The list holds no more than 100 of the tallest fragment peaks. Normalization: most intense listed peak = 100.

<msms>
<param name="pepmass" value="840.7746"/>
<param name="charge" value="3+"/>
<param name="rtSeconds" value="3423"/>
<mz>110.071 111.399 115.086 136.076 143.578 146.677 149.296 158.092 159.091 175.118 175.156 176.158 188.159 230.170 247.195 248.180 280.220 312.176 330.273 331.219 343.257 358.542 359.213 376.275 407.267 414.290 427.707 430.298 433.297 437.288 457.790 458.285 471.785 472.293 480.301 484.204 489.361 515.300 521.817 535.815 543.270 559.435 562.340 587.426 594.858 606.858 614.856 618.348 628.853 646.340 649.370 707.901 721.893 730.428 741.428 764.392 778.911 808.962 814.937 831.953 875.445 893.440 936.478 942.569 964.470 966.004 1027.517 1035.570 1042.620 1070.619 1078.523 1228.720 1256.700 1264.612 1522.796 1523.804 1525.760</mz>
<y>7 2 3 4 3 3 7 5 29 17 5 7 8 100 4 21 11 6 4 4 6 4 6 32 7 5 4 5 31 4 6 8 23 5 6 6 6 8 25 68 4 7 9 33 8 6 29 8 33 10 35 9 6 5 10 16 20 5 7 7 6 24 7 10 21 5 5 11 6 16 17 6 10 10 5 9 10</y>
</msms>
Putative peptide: [+229.1629]-K[+229.1629]PEEQWWNAEDSEGK[+229.1629]
Confidence: 99%
Modifications: a TMT 6/10/11-plex tag on the N-terminus, a TMT 6/10/11-plex tag on K1 and a TMT 6/10/11-plex tag on K15
Share of listed intensity explained: 60%
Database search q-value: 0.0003
Observed mass: 2519.302 Da
Termini: one end was not made by the enzyme
Peak labels: W immonium 159.091, cleaved tag 230.170, y_1 376.275, b_3(2+) 407.267, y_2 433.297, b_4(2+) 471.785, int(PEEQ) 484.204, b_5(2+) 535.815, a_1 559.435, y_3 562.340, b_1 587.426, b_6(2+) 628.853, y_4 649.370, b_7(2+) 721.893, y_5 764.392, b_8(2+) 778.911, y_6 893.440, b_11(2+) 936.478, b_4 942.569, y_7 964.470, a_5 1042.620, b_5 1070.619, y_8 1078.523, b_6 1256.700, y_9 1264.612

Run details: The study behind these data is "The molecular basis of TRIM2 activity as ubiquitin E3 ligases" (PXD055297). The study covers Homo sapiens and Mus musculus. The study identifies ubiquitination substrates of the E3 ligase TRIM2 with ubiquitin-specific proximity labelling and TMT proteomics in transfected HEK293-T cells, maps TMEM106B ubiquitination sites and interactors, and profiles the full proteome of wild type versus TRIM2/TRIM3 double knockout mouse stem cell-derived neurons. Experimental condition: method: TMT isobaric labelling, high pH reversed-phase fractionation, nanoLC-MS/MS DDA; fraction: fraction 11. Peptides were produced with trypsin as the protease. Fragmentation: HCD.